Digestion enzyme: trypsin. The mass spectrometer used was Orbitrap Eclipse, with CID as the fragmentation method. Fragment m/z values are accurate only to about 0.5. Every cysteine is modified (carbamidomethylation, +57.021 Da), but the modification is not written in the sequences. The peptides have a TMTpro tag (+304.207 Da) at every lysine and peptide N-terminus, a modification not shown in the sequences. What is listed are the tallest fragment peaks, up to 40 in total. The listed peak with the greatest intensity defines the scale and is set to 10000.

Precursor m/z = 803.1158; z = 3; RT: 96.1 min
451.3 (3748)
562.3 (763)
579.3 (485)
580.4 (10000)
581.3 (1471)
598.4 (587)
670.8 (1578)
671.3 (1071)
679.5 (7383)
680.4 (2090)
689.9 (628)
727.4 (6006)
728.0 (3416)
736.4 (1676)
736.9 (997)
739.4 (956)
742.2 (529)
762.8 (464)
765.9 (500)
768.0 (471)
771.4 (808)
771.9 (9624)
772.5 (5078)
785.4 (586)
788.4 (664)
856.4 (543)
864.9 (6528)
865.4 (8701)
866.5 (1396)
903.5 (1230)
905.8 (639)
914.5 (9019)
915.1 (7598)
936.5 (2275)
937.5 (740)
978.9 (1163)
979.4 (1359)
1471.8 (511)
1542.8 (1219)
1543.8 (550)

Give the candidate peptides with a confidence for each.
  VVGDIDPEQTLAWVEK, 99%

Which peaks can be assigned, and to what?
451.3 y1
580.4 y2
679.5 y3
865.4 y4
936.5 y5
788.4 b5
903.5 b6
1471.8 b11
736.4 b11++
1542.8 b12
771.9 b12++
864.9 b13++
914.5 b14++
979.4 b15++
562.3 y2-H2O
670.8 b10-H2O++
727.4 b11-H2O++
762.8 b12-H2O++
581.3 y2 isotope
680.4 y3 isotope
866.5 y4 isotope
937.5 y5 isotope
1543.8 b12 isotope

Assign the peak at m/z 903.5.
m/z 903.5 = b6; the first 6 residues (VVGDID), charge 1+.